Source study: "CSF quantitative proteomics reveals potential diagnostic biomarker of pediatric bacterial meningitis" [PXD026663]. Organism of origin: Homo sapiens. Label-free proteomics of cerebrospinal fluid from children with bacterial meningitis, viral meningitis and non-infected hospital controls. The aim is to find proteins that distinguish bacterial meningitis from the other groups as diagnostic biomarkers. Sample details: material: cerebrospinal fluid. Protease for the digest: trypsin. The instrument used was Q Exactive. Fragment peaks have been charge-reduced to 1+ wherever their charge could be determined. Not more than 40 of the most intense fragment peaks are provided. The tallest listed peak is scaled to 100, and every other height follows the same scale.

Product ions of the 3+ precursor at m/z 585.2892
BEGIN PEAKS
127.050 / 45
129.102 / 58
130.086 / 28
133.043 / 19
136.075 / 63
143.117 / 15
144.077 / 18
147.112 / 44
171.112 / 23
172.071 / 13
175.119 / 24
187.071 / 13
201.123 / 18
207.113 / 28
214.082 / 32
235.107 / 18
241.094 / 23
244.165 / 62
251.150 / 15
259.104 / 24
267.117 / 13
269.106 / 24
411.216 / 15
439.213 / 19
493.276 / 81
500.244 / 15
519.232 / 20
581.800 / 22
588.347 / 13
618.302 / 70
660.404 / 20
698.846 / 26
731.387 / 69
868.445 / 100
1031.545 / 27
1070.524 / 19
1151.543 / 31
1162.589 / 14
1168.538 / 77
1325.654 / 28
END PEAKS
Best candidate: (+57.02)-NSVAYMDQQTGNLKK (prob. 80%)
Precursor neutral mass: 1752.846 Da
Peak assignments: y1-H2O at 129.102; y1-NH3 at 130.086; Imm-Y at 136.075; a1 at 144.077; y1 at 147.112; b1 at 172.071; b2-H2O at 241.094; b2 at 259.104; y10²⁺ at 581.800; y6 at 660.404; y12²⁺ at 698.846; y9 at 1031.545; y10 at 1162.589; y11 at 1325.654